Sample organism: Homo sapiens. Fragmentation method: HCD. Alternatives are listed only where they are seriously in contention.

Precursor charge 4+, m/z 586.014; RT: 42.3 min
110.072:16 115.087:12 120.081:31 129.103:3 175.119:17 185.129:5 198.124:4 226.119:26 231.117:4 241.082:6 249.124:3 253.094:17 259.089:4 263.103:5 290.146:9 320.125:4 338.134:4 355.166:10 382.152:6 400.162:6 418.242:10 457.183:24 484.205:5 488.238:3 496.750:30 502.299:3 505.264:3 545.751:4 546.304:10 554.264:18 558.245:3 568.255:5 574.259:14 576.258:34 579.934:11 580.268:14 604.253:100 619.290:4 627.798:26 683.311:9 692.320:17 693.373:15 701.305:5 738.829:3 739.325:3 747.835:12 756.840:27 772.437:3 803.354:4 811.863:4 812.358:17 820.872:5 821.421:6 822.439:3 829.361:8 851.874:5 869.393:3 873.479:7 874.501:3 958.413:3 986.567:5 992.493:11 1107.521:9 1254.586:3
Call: HDFGFPQEEFDGNQFQKAQ(+0.98)A, 0.45; or HDFGFPQEEFDGNQFQ(+0.98)KAQA, 0.40; or HDFGFPQEEFDGNQ(+0.98)FQKAQA, 0.05
These differ only in where the modification sits.
Precursor neutral mass: 2340.027 Da
What each peak is (top candidate):
110.072 16 immonium H
115.087 12 ?
120.081 31 immonium F
129.103 3 ?
175.119 17 ?
185.129 5 ?
198.124 4 int PQ-CO
226.119 26 int PQ
231.117 4 ?
241.082 6 ?
249.124 3 ?
253.094 17 b2
259.089 4 ?
263.103 5 int DF
290.146 9 ?
320.125 4 int DFG
338.134 4 ?
355.166 10 int PQE
382.152 6 b3-H2O
400.162 6 b3
418.242 10 ?
457.183 24 b4
484.205 5 int PQEE
488.238 3 y9-NH3++
496.750 30 y9++
502.299 3 ?
505.264 3 ?
545.751 4 y10-NH3++
546.304 10 ?
554.264 18 y10++
558.245 3 ?
568.255 5 ?
574.259 14 ?
576.258 34 a5
579.934 11 ?
580.268 14 ?
604.253 100 b5
619.290 4 y11-NH3++
627.798 26 y11++
683.311 9 y12-H2O++
692.320 17 y12++
693.373 15 y6
701.305 5 b6
738.829 3 ?
739.325 3 ?
747.835 12 y13-H2O++
756.840 27 y13++
772.437 3 ?
803.354 4 ?
811.863 4 y14-H2O++
812.358 17 y14-NH3++
820.872 5 y14++
821.421 6 y7
822.439 3 ?
829.361 8 b7
851.874 5 ?
869.393 3 y15++
873.479 7 ?
874.501 3 ?
958.413 3 b8
986.567 5 ?
992.493 11 y9
1107.521 9 y10
1254.586 3 y11